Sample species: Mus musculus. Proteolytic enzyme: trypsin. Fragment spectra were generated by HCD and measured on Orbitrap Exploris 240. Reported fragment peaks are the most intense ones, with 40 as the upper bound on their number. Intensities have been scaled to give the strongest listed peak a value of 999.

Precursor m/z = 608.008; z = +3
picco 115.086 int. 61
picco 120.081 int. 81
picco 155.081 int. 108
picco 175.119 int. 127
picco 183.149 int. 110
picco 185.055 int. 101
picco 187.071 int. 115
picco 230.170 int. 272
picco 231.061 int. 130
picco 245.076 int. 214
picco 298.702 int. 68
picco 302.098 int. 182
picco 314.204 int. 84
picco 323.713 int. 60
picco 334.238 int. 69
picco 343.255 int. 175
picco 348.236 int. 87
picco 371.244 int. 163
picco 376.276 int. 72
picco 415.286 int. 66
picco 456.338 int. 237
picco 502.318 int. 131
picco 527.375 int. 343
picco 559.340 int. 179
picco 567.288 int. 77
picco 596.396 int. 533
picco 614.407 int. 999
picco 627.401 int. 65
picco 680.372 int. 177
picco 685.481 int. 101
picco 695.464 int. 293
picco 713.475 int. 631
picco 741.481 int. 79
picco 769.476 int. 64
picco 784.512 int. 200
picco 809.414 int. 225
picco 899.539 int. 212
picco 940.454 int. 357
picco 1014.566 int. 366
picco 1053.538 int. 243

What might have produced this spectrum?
{"SGK[TMT6plex]GPILMELQTYR": "99%"}

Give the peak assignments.
175.119	y1
567.288	y4
680.372	y5
809.414	y6
940.454	y7
1053.538	y8
502.318	b3
559.340	b4
769.476	b6
741.481	a6
230.170	tag ion

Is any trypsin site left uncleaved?
It contains 1, located after K3.

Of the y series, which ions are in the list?
y1, y4, y5, y6, y7 and y8.

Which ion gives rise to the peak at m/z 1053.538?
At m/z 1053.538 the ion is y8, which denotes the last 8 residues (LMELQTYR), charge 1+.